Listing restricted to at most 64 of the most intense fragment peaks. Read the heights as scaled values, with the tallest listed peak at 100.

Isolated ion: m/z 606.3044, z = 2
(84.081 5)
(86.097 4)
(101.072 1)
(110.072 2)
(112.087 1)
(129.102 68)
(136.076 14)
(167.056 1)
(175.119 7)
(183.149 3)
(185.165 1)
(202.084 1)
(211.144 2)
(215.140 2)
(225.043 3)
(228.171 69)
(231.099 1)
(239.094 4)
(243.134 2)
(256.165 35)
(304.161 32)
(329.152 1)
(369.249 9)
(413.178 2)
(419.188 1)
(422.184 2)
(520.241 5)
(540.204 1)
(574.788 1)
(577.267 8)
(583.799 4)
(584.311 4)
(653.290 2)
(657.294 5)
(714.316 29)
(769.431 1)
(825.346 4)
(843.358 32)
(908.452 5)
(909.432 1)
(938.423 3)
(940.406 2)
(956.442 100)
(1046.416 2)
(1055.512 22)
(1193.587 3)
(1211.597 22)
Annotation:
| m/z | ion |
|---|---|
| 175.119 | y1+ +R |
| 304.161 | y2+ +E |
| 419.188 | y3+ +D |
| 520.241 | y4+ +T |
| 657.294 | y5+ +H |
| 329.152 | y5++ |
| 714.316 | y6+ +G |
| 843.358 | y7+ +E |
| 422.184 | y7++ |
| 956.442 | y8+ +L |
| 1055.512 | y9+ +V |
| 256.165 | b2+ +(cam)-VV |
| 369.249 | b3+ +L |
| 908.452 | b8+ |
| 825.346 | y7-H2O+ |
| 413.178 | y7-H2O++ |
| 129.102 | a1+ |
| 228.171 | a2+ |
| 1211.597 | prec+ |
| 215.140 | internal-LE-CO |
| 243.134 | internal-LE |
| 86.097 | Imm-L/I |
| 110.072 | Imm-H |
| 112.087 | Imm-R-NH3 |
Ranked matches:
#1 (cam)-VVLEGHTDER (moderate)

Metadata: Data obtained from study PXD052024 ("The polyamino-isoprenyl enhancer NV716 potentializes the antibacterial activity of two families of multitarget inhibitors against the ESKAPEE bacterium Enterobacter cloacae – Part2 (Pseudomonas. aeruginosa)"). This one is from Pseudomonas aeruginosa BWHPSA046. The sample: strain: PAO1; material: total cell lysate; extract: streptavidin enrichment of desthiobiotin-clicked proteins. The protein sample was treated with trypsin for digestion. Instrument for these spectra: Q Exactive Plus. These are deconvoluted peaks, so an ion of higher charge, the precursor included, can appear at its 1+ m/z.